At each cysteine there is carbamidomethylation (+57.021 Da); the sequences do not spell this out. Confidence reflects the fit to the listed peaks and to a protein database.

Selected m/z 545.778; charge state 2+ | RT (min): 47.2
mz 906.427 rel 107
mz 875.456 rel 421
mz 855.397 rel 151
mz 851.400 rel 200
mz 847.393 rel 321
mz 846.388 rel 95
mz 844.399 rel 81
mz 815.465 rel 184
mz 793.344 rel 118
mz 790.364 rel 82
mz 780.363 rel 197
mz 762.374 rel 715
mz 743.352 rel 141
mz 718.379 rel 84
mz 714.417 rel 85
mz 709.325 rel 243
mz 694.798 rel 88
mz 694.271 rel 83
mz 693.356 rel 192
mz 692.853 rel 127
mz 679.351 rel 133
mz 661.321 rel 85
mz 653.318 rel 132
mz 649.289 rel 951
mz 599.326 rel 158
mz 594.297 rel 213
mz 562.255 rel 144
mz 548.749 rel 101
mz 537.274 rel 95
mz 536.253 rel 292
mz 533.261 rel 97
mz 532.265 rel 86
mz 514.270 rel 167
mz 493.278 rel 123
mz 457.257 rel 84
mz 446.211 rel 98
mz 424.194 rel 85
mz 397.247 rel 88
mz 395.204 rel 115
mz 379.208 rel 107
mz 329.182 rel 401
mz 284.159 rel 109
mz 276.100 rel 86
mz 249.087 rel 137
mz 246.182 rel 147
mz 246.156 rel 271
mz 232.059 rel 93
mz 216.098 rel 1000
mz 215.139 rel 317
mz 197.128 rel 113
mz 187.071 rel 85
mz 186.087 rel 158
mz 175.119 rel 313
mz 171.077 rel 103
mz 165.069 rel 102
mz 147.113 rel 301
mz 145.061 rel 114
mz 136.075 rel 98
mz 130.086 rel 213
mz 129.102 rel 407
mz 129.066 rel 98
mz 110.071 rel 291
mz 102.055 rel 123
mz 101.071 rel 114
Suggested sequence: TNLLSNSDAR (prob. 0.99)
Modifications: none
Chemical formula: C43H75N15O18
Share of listed intensity explained: 34%
Backbone bonds with an ion: 6 of 9
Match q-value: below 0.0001
Order taken from the database: T1-N2, N6-D8
Peak annotations:
* 175.119 = y1
* 246.156 = y2
* 562.255 = y5
* 649.289 = y6
* 762.374 = y7
* 875.456 = y8
* 216.098 = b2
* 329.182 = b3

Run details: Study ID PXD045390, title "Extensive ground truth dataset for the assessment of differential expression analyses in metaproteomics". Proteins were subjected to digestion with trypsin. Fragmentation: HCD; instrument: Orbitrap Exploris 480.